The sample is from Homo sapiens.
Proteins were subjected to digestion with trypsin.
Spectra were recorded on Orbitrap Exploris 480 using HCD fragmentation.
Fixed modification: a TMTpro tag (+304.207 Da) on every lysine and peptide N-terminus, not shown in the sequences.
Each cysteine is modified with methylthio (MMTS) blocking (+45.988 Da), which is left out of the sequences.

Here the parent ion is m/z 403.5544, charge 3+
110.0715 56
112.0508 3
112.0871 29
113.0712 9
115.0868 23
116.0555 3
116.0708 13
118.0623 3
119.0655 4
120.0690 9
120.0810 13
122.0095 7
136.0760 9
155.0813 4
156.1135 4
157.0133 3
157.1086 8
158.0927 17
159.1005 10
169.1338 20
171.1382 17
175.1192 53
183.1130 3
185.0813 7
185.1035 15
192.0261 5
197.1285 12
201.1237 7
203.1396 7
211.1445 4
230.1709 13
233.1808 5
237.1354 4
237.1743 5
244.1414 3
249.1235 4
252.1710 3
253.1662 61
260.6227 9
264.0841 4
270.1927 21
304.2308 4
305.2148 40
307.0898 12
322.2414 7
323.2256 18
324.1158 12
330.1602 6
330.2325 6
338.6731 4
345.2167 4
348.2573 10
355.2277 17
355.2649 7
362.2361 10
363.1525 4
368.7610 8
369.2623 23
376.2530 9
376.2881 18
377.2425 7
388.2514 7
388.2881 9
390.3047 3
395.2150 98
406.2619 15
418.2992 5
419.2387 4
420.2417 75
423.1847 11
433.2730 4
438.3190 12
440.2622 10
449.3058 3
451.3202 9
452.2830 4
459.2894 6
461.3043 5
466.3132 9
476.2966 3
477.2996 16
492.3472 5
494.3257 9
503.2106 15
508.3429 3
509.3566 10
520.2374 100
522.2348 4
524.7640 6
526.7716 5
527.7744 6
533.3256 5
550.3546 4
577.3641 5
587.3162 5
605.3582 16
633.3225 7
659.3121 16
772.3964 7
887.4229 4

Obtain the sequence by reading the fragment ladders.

In neutral form, the 3+ precursor at m/z 403.5544 has a mass of 1207.641 Da.

With water plus a proton (19.018) as the starting point, the y ladder from the C-terminus reads:
y1 175.1192: +156.1014 = R
y2 324.1158: +148.9966 = C(+45.99)
y3 423.1847: +99.0689 = V
y4 520.2374: +97.0527 = P
Step from the last y ion to MH+: 688.41 = a gap of unknown composition

Reading the b ions from the N-terminus, with a proton (1.007) as the start:
b1 420.2417: +419.2344 = D with the terminal +304.21
b2 533.3256: +113.0839 = L/I

Across the two ladders, b 533.3256 to the complement of y 520.2374: 156.09 = R

The peptide comes out as DIRPVCR, calculated mass 1207.649 Da. The mass differences alone cannot distinguish L from I.

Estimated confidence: 0.99
Fragment ions: {"112.0871": "imm. R-NH3", "157.1086": "y1-H2O", "158.0927": "y1-NH3", "175.1192": "y1", "260.6227": "y4^2", "305.2148": "tag ion", "307.0898": "y2-NH3", "324.1158": "y2", "330.1602": "y5-NH3^2", "338.6731": "y5^2", "345.2167": "b3^2", "395.2150": "y6^2", "420.2417": "b1", "423.1847": "y3", "466.3132": "internal IRPV", "503.2106": "y4-NH3", "520.2374": "y4", "533.3256": "b2", "659.3121": "y5-NH3", "772.3964": "y6-NH3"}